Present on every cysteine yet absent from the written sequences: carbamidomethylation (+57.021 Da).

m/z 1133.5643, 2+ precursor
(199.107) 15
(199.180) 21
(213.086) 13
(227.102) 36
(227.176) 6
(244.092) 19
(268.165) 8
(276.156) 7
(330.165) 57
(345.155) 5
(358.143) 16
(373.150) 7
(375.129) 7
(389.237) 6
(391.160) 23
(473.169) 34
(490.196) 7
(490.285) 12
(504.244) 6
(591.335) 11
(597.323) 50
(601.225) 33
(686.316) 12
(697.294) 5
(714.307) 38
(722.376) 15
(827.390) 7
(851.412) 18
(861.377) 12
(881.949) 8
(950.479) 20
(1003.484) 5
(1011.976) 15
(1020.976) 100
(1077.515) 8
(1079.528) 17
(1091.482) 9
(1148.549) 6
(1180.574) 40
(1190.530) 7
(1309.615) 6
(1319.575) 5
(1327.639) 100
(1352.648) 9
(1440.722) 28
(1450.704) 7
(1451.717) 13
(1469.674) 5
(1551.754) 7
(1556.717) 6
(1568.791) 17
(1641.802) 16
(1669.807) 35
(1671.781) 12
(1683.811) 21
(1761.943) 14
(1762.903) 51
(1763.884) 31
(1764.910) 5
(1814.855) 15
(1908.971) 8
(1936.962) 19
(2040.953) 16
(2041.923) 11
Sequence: TLREDVESFASSFSLPGLPDV
ID confidence: probable
Runners-up: nothing close
Precursor mass error: -1.1 ppm
Matched intensity: 17%
Bonds covered: 6 of 20
Annotated peaks: 330.165 y3, 597.323 y6, 1077.515 b9, 1148.549 b10, 1469.674 b13, 1556.717 b14, 1669.807 b15, 1936.962 b18, 1641.802 a15, 1908.971 a18
Apparently also in the isolation window: LIPEMDQIFTEVEMTTLEK [z=2] - 227.176 b2, 276.156 y2, 389.237 y3, 490.285 y4, 591.335 y5, 722.376 y6, 827.390 b7, 851.412 y7, 950.479 y8, 1079.528 y9, 1180.574 y10, 1327.639 y11, 1440.722 y12, 1568.791 y13, 1683.811 y14, 1814.855 y15, 2040.953 y17

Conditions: The sample originates from Cricetulus griseus. Recorded for this sample: strain: CHO-K1 (monoclonal antibody producing); material: cells; medium: SFM-II; treatment: temperature shift to 31 °C. The peptides come from proteins digested with trypsin. Tandem mass spectra were obtained on Orbitrap Eclipse by means of HCD fragmentation.